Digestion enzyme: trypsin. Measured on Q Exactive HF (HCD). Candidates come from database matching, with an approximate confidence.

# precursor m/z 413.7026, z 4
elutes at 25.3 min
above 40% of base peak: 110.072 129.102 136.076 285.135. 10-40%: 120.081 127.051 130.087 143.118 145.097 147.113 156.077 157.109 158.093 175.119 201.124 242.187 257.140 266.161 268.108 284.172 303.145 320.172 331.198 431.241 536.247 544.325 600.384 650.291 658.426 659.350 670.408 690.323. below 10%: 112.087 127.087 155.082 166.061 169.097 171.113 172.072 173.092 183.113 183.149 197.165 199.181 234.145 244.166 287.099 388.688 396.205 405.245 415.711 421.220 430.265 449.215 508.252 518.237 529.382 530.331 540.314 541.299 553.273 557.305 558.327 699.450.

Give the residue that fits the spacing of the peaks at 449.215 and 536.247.
Observed difference: 87.032. Matching residue: serine (S). Residue mass: 87.032.

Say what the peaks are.
ion	m/z
y1 +K	147.113
y2 +H	284.172
y3 +F	431.241
y4 +I	544.325
y5 +D	659.350
y7^2 +GN	415.711
b2 +YR	320.172
b3 +E	449.215
b4 +S	536.247
b5 +N	650.291
y1-H2O	129.102
y1-NH3	130.087
y2-H2O	266.161
b2-NH3	303.145
b4-H2O	518.237
a3	421.220
a4	508.252
int(GND)	287.099
immonium H	110.072
immonium R-NH3	112.087
immonium F	120.081
immonium Y	136.076

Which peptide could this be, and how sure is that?
YRESNTAGNDIFHK (confident, 99%)

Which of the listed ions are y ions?
y1, y2, y3, y4, y5 and y7.

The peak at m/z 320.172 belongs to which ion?
m/z 320.172 is due to b2, that is, the first 2 residues (YR), charge 1+.

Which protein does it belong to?
Chloride intracellular channel protein 3 (Clic3, Q9D7P7), residues 99 to 112.

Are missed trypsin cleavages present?
1 in total, after R2.